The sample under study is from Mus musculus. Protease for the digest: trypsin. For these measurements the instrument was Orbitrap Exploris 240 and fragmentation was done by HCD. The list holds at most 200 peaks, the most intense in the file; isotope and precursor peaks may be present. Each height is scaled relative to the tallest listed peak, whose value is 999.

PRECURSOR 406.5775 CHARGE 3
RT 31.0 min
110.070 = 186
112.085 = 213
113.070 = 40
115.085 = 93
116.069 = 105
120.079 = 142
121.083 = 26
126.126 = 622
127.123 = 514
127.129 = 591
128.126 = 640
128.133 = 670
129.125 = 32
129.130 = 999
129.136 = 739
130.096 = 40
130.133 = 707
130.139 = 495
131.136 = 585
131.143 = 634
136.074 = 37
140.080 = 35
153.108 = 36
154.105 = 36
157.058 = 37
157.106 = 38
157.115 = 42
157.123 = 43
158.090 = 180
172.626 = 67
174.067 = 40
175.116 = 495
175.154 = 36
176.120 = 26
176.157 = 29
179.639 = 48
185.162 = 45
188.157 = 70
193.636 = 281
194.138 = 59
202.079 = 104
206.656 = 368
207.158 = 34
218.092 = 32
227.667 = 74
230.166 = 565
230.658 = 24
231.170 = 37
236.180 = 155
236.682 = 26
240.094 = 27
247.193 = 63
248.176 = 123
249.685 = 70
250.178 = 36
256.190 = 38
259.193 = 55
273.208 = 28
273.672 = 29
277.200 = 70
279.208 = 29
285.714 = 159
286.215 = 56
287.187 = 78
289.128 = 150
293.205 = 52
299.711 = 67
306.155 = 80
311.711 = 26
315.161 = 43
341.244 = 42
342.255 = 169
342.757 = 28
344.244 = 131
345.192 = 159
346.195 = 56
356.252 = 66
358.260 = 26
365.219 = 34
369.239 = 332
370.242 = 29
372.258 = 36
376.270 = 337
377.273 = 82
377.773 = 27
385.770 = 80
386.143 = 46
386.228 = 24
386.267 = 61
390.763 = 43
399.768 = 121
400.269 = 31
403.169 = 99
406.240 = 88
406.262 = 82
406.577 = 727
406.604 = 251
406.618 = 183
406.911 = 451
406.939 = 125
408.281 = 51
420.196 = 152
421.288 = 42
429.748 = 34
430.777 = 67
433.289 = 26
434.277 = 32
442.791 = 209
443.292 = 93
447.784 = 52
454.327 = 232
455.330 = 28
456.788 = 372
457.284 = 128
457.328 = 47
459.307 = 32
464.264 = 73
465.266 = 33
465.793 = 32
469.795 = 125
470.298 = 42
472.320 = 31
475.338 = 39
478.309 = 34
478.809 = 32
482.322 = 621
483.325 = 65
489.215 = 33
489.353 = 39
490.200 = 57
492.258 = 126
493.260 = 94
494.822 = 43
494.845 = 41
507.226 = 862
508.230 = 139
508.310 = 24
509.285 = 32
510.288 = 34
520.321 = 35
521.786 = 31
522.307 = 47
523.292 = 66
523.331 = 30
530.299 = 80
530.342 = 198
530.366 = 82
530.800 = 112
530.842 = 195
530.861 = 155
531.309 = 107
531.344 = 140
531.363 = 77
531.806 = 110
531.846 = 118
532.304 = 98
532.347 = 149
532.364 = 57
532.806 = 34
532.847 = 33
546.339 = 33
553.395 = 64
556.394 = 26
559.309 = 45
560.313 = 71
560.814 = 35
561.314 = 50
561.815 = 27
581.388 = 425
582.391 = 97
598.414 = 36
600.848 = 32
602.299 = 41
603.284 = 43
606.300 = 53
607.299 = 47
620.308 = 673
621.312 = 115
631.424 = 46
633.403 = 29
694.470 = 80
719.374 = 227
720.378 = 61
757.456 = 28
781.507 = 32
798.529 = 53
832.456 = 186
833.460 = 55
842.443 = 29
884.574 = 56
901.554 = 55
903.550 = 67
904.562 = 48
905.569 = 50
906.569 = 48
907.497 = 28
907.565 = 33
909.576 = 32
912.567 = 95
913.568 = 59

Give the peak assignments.
tag reporter (129.13); y4 (507.23); tag reporter (129.14); precursor^3+ (406.58); tag reporter (130.13); y5 (620.31); tag reporter (128.13); tag reporter (128.13); tag reporter (131.14); tag reporter (126.13); b2-NH3 (482.32); tag reporter (127.13); tag reporter (131.14); intact tag (230.17); tag reporter (127.12); y1 (175.12); tag reporter (130.14); precursor^3+ M+1 (406.91); b3-NH3 (581.39); b6^2+ (456.79); b1^2+ (193.64); y6 (719.37); immonium R-NH3 (112.09); y7 (832.46); y1-NH3 (158.09); y3 (420.20); y2-NH3 (289.13); y4 M+1 (508.23); b5^2+ (399.77); y5 M+1 (621.31); int SN (202.08); y3-NH3 (403.17); b3-NH3 M+1 (582.39); b6 (912.57); b4-NH3 (694.47); y2 (306.16); b3^2+ (299.71); b4^2+ (356.25); b2-NH3 M+1 (483.33); y6 M+1 (720.38); b1 (386.27); b6 M+1 (913.57); b1^2+ M+1 (194.14); y4-NH3 (490.20); a6 (884.57); y7 M+1 (833.46); b5 (798.53); b6-H2O^2+ (447.78); b7^2+ (522.31); b5-H2O^2+ (390.76); int LSN (315.16); y5-NH3 (603.28); y5-H2O (602.30); y1-H2O (157.11); intact tag M+1 (231.17); b3 (598.41); b2^2+ (250.18); y4-H2O (489.22); tag reporter (129.13); b5-NH3 (781.51); b5^2+ M+1 (400.27); y1 M+1 (176.12)

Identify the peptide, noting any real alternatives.
[+229.1629]-RIVLSNMR - 0.99

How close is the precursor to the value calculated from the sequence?
Theoretical m/z = 406.5832, thus error = -14.0 ppm.

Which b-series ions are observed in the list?
b1, b2, b3, b4, b5, b6 and b7.

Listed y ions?
y1, y2, y3, y4, y5, y6 and y7.

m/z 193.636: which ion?
m/z: 193.636 | Ion: b1^2+ | Description: the first residue (R), charge 2+